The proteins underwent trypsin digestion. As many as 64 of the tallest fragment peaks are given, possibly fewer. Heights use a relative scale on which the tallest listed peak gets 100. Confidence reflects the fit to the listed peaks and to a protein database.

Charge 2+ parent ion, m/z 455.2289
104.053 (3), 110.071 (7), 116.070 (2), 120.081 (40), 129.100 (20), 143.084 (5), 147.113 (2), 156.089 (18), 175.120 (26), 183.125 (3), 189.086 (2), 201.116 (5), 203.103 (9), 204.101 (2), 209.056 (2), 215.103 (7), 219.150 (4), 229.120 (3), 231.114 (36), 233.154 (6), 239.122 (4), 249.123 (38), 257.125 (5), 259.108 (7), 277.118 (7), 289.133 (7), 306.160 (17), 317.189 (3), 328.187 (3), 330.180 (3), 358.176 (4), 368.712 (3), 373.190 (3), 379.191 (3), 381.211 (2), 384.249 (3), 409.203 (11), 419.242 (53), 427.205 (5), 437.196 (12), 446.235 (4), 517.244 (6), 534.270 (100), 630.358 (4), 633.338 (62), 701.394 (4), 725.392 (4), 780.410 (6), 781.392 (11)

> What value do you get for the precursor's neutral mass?
It is 908.443 Da, since (m/z − 1.00728) × 2 gives that value.

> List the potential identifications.
EFVDLMR
P(correct): 0.99
Other contenders: n/a

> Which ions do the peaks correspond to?
104.053 [imm M], 120.081 [imm F], 175.120 [y1], 215.103 [int VD], 229.120 [int DL], 249.123 [a2], 259.108 [b2-H2O], 277.118 [b2], 289.133 [y2-NH3], 306.160 [y2], 328.187 [int VDL], 358.176 [b3-H2O], 419.242 [y3], 517.244 [y4-NH3], 534.270 [y4], 633.338 [y5], 780.410 [y6]

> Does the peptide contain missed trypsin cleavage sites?
None.